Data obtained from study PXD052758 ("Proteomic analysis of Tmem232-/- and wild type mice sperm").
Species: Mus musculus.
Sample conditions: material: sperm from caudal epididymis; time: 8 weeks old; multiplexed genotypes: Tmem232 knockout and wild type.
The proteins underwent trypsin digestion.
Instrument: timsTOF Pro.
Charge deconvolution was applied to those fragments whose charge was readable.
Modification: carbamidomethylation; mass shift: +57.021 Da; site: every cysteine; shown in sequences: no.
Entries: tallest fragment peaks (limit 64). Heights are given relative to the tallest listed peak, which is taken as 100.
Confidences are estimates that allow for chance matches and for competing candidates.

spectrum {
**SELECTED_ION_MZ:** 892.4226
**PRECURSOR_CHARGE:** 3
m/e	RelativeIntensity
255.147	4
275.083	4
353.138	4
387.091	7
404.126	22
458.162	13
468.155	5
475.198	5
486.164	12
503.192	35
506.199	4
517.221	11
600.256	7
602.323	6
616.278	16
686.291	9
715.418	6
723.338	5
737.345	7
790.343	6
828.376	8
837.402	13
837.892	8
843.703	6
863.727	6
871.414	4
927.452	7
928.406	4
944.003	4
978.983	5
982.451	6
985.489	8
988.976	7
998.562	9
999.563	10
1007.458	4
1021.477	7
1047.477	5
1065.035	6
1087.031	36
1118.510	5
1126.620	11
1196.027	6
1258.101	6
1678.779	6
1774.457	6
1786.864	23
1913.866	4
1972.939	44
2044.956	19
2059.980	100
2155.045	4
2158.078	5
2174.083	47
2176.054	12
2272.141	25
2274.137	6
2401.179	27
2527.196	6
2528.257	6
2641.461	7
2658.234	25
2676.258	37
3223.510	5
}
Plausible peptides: {"CNEVLSWLEANQLAEKDEFDHK": "very strong, 99%"}
Modified residues: only the fixed ones; Measured neutral mass: 2674.246 Da; Order taken from the database: E9-A10, N11-L13, E15-K16, D17-K22
Explained peaks: 2059.98 y17 | 1972.94 y16 | 1087.03 y18++ | 503.19 b4 | 2401.18 y20 | 2272.14 y19 | 1786.86 y15 | 404.13 b3 | 616.28 b5 | 837.40 y14++ | 486.16 b4-NH3 | 686.29 b6-NH3 | 828.38 y14-H2O++ | 1021.48 y17-H2O++ | 387.09 b3-NH3 | 737.35 y12++ | 1258.10 y21++ | 790.34 y6 | 1118.51 y9 | 1047.48 y8 | 475.20 a4 | 2155.05 y18-H2O | 275.08 b2